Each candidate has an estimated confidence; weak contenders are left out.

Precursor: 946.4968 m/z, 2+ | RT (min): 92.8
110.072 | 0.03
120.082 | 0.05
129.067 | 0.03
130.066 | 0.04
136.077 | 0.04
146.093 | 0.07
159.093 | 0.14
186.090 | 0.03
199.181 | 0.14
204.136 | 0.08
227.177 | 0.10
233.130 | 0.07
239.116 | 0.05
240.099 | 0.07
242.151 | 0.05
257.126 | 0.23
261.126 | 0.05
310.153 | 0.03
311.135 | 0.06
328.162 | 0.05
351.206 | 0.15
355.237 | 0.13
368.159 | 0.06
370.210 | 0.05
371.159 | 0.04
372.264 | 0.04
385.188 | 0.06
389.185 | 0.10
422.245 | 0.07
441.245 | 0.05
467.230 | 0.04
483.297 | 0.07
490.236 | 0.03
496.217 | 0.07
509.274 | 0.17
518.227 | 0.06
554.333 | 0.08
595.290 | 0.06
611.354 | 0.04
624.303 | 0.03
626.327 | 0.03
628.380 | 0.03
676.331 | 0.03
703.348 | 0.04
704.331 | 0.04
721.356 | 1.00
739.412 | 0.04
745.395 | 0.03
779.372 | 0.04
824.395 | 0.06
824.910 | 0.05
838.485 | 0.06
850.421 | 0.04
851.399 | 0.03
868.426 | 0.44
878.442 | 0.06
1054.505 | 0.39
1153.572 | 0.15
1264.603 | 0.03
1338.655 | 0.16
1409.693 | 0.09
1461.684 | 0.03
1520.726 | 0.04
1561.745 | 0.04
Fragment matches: none
Leading candidate: no reliable match
Measured neutral mass: 1890.979 Da

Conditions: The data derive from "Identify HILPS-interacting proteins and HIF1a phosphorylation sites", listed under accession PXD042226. Sample origin: Homo sapiens. Conditions of this sample: material: RNA pull-down eluate; treatment: bait: biotinylated antisense HILPS RNA (control). enzyme=trypsin. Fragmentation was carried out by HCD, with Q Exactive as the instrument.